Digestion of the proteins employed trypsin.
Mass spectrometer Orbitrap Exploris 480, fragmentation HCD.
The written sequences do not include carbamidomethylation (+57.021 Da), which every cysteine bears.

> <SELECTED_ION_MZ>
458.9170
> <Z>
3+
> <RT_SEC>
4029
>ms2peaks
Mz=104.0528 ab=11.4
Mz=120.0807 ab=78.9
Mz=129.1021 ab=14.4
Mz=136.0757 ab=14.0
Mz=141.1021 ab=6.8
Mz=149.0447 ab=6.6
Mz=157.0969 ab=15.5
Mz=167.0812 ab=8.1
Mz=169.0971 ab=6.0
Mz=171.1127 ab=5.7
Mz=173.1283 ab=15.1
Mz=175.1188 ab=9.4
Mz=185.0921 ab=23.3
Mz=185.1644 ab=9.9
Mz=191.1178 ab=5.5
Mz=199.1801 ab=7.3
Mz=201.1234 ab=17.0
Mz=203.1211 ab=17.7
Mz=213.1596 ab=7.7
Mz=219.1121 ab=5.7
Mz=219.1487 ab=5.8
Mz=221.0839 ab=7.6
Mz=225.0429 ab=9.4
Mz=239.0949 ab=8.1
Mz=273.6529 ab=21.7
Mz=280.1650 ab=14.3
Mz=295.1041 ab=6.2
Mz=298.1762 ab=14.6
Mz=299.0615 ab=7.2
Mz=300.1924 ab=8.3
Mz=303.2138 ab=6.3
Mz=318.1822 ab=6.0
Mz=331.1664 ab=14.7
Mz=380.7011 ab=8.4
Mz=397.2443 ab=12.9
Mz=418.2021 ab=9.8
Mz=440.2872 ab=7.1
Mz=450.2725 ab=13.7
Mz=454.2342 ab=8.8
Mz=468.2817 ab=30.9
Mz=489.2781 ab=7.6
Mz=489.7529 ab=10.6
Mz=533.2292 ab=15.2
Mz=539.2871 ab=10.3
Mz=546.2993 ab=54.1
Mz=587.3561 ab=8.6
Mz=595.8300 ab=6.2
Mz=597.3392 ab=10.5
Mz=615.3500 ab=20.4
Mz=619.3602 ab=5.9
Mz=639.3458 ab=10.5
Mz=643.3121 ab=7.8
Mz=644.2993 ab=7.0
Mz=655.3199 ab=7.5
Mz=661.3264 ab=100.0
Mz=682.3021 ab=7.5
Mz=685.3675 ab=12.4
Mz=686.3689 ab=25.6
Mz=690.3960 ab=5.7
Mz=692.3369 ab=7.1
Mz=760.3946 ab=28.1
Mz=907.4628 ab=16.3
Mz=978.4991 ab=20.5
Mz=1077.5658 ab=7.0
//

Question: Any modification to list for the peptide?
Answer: No, none.

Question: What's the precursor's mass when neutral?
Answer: 1373.729 Da, from (m/z − 1.00728) × 3.

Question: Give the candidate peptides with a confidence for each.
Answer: PSIVAFVDGGERK
Match confidence: near certain, 99%
Other possibilities: n/a

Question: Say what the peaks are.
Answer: 303.2138: y2; 489.2781: y4; 546.2993: y5; 273.6529: y5 2+; 661.3264: y6; 331.1664: y6 2+; 760.3946: y7; 380.7011: y7 2+; 907.4628: y8; 454.2342: y8 2+; 978.4991: y9; 489.7529: y9 2+; 1077.5658: y10; 539.2871: y10 2+; 595.8300: y11 2+; 639.3458: y12 2+; 185.0921: b2; 298.1762: b3; 397.2443: b4; 468.2817: b5; 615.3500: b6; 129.1021: y1-H2O; 643.3121: y6-H2O; 644.2993: y6-NH3; 167.0812: b2-H2O; 280.1650: b3-H2O; 450.2725: b5-H2O; 597.3392: b6-H2O; 157.0969: a2; 440.2872: a5; 587.3561: a6; 171.1127: int(VA); 173.1283: int(SI-CO); 185.1644: int(IV-CO); 191.1178: int(AF-CO); 201.1234: int(SI); 213.1596: int(IV); 219.1121: int(AF); 300.1924: int(SIV); 318.1822: int(VAF); 120.0807: imm F